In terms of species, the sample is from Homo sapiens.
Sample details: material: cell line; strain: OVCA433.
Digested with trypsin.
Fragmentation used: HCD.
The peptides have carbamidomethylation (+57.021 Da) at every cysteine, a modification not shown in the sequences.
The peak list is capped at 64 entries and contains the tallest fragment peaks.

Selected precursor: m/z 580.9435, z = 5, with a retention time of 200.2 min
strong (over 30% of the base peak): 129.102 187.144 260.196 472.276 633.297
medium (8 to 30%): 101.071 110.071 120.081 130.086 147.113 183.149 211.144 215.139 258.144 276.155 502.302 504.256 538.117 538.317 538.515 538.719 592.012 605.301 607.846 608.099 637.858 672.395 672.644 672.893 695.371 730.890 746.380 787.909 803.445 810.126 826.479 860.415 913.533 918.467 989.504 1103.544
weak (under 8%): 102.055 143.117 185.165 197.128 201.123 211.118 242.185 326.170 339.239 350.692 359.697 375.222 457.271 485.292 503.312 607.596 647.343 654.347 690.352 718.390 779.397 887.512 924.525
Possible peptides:
#1 TIPIKYPLKEIVVIHQDPEALKDIK - high
Modifications: none
Formula: C136H226N32O37
Calculated mass: 2899.6787 Da
Precursor mass error: +0.8 ppm
Share of listed intensity explained: 44%
Bond coverage: 6 of 24
Peak identities: Q immonium at 101.071 | E immonium at 102.055 | H immonium at 110.071 | y1-H2O at 129.102 | y1-NH3 at 130.086 | y1 at 147.113 | a2 at 187.144 | b2-H2O at 197.128 | b2 at 215.139 | y2-H2O at 242.185 | y2 at 260.196 | internal PIK at 339.239 | y3 at 375.222 | y8(2+) at 457.271 | internal PIKY at 502.302 | y23(5+) at 538.117 | y23(5+) 13C at 538.317 | y23(5+) 13C2 at 538.515 | y23(5+) 13C3 at 538.719 | y11(2+) at 647.343 | internal PEALKD at 654.347 | y12-NH3(2+) at 695.371 | y8 at 913.533